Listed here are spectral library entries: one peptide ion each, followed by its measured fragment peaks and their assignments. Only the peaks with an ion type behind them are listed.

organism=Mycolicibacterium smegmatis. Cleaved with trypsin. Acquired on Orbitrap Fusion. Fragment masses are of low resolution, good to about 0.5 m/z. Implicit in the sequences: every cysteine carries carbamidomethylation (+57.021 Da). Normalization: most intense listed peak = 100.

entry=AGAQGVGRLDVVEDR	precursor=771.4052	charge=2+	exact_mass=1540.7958
# mass/charge | Relative intensity | assignment
1368.62 | 18 | b14 iso1
1367.77 | 23 | b14
1253.69 | 10 | b13 iso1
1252.71 | 34 | b13
1224.67 | 7 | a13
1123.83 | 8 | b12
1041.51 | 16 | y9-NH3
926.50 | 12 | b10 iso1
925.56 | 30 | b10
845.43 | 10 | y7
827.43 | 7 | y7-H2O
763.35 | 30 | p-NH3++
762.45 | 29 | p-H2O++
707.47 | 13 | y13++
680.39 | 10 | b8-NH3
672.21 | 13 | y12++
618.45 | 9 | y5 iso1
617.42 | 44 | y5
518.25 | 12 | y4
456.25 | 18 | a6
419.19 | 7 | y3
402.20 | 9 | y3-NH3
368.10 | 7 | b5-NH3
290.06 | 43 | y2
273.11 | 15 | y2-NH3
200.02 | 13 | b3
175.10 | 100 | y1
129.02 | 8 | b2
$$$$
P(correct): 99%

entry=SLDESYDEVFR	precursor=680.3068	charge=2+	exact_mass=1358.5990
# mass/charge | Relative intensity | assignment
1160.53 | 20 | y9 iso1
1159.54 | 34 | y9
1045.46 | 10 | y8 iso1
1044.49 | 18 | y8
916.46 | 16 | y7 iso1
915.53 | 25 | y7
828.37 | 9 | y6
665.29 | 15 | y5
550.31 | 19 | y4
421.26 | 7 | y3
322.21 | 7 | y2
316.17 | 9 | b3
201.12 | 28 | b2
183.11 | 5 | b2-H2O
175.11 | 20 | y1
173.17 | 100 | a2
157.08 | 6 | y1-H2O
136.13 | 26 | immonium Y
$$$$
P(correct): 99%